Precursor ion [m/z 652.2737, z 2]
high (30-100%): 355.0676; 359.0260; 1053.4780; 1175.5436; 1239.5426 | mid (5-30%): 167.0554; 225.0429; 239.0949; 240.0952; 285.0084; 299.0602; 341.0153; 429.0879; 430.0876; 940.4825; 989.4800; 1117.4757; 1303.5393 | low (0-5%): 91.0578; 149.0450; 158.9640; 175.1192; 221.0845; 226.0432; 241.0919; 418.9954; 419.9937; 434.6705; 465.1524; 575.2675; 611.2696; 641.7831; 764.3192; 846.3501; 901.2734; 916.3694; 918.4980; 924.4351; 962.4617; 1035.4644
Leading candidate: ADERYEAM[Oxidation]M[Oxidation]R, 0.90
Molecular formula: C51H82N16O20S2
Theoretical neutral mass: 1302.5333 Da
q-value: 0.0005
From protein: V-type proton ATPase subunit E (atpE, A0A2K5ANP8)
Protein's organism: Candidatus Nitrosocaldus
Explained peaks: [(1053.4780, "y8-CH4SO"), (1303.5393, "precursor"), (1117.4757, "y8"), (924.4351, "y7-CH4SO"), (175.1192, "y1"), (764.3192, "b6")]

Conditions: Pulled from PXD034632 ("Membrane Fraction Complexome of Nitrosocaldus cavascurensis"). The sample originates from Candidatus Nitrosocaldus cavascurensis. The sample: material: cell membrane fraction; medium: freshwater medium with 1 mM ammonium chloride and 1 mM pyruvate; setting: bioreactor batch culture at 68 °C, pH 7.0; extract: n-dodecyl-beta-D-maltoside solubilized membrane proteins, blue-native PAGE gel bands. Peptides were produced with trypsin as the protease. Data were collected on Q Exactive HF. Where isotope peaks gave a fragment's charge, it was converted to its singly charged m/z.